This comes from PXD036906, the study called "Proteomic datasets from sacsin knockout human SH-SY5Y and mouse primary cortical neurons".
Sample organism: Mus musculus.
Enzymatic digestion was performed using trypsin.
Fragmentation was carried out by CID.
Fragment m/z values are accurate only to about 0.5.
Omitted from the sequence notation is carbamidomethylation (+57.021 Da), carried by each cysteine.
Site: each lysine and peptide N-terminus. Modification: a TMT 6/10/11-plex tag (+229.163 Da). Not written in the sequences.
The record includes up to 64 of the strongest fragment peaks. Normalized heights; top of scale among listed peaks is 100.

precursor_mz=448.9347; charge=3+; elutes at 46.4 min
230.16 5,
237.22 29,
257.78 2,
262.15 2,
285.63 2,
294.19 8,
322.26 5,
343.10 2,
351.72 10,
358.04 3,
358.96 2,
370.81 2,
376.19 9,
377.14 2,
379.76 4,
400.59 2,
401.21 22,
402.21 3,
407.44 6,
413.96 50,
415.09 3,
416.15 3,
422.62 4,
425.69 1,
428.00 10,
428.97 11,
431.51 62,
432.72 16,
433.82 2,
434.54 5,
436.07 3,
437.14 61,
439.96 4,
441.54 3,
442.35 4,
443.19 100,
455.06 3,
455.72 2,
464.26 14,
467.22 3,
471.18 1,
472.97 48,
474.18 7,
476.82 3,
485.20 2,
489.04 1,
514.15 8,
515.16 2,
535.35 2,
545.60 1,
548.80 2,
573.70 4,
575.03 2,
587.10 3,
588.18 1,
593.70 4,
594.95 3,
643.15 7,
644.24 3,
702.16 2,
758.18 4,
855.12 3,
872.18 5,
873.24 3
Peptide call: LEATNNPK
Est. probability: 98%
Competing matches: -
Monoisotopic mass: 1343.7815 Da | Intensity explained: 29% | From protein: Leucine-rich repeat neuronal protein 1 (Lrrn1, Q61809) | Observed mass: 1343.782 Da | Order not shown by the fragments: A3-N5
Fragment ions:
230.16 5 ?,
237.22 29 y2²⁺,
257.78 2 ?,
262.15 2 ?,
285.63 2 ?,
294.19 8 y3²⁺,
322.26 5 ?,
343.10 2 b1,
351.72 10 ?,
358.04 3 y1-H2O,
358.96 2 ?,
370.81 2 ?,
376.19 9 y1,
377.14 2 y1 13C,
379.76 4 ?,
400.59 2 ?,
401.21 22 ?,
402.21 3 ?,
407.44 6 ?,
413.96 50 ?,
415.09 3 ?,
416.15 3 ?,
422.62 4 ?,
425.69 1 ?,
428.00 10 ?,
428.97 11 ?,
431.51 62 ?,
432.72 16 ?,
433.82 2 ?,
434.54 5 ?,
436.07 3 ?,
437.14 61 y6²⁺,
439.96 4 ?,
441.54 3 ?,
442.35 4 ?,
443.19 100 ?,
455.06 3 ?,
455.72 2 ?,
464.26 14 ?,
467.22 3 ?,
471.18 1 ?,
472.97 48 y2,
474.18 7 ?,
476.82 3 ?,
485.20 2 ?,
489.04 1 ?,
514.15 8 ?,
515.16 2 ?,
535.35 2 ?,
545.60 1 ?,
548.80 2 ?,
573.70 4 ?,
575.03 2 ?,
587.10 3 y3,
588.18 1 y3 13C,
593.70 4 ?,
594.95 3 ?,
643.15 7 ?,
644.24 3 ?,
702.16 2 ?,
758.18 4 b5,
855.12 3 ?,
872.18 5 b6,
873.24 3 ?